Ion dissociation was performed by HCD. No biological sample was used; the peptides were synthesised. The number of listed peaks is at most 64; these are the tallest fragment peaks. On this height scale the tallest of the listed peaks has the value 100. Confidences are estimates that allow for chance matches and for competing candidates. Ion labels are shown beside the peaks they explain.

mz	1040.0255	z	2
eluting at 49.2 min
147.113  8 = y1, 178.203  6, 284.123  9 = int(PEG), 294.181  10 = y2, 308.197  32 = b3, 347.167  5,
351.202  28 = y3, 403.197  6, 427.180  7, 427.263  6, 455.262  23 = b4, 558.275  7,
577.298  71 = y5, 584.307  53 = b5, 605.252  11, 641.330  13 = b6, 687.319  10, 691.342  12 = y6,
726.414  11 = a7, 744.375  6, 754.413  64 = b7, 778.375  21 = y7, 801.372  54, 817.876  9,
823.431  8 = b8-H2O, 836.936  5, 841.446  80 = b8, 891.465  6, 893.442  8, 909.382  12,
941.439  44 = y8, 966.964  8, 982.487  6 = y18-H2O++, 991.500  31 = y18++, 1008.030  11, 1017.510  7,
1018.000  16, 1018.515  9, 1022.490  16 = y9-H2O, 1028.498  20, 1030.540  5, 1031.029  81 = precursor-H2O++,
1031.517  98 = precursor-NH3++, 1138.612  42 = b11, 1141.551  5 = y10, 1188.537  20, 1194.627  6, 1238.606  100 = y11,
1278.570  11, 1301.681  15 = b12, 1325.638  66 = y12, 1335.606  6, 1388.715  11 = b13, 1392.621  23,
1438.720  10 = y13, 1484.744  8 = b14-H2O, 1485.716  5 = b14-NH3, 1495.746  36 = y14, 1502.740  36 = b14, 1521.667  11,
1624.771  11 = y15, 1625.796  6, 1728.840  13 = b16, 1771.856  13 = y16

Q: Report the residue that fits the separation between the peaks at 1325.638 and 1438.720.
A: They sit 113.082 apart, and that matches leucine or isoleucine (L/I) (residue mass 113.084).

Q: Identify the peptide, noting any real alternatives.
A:
1. PPIFEGLSPTVYSNPEGFK (99%)

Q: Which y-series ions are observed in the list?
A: y1, y2, y3, y5, y6, y7, y8, y10, y11, y12, y13, y14, y15, y16 and y18.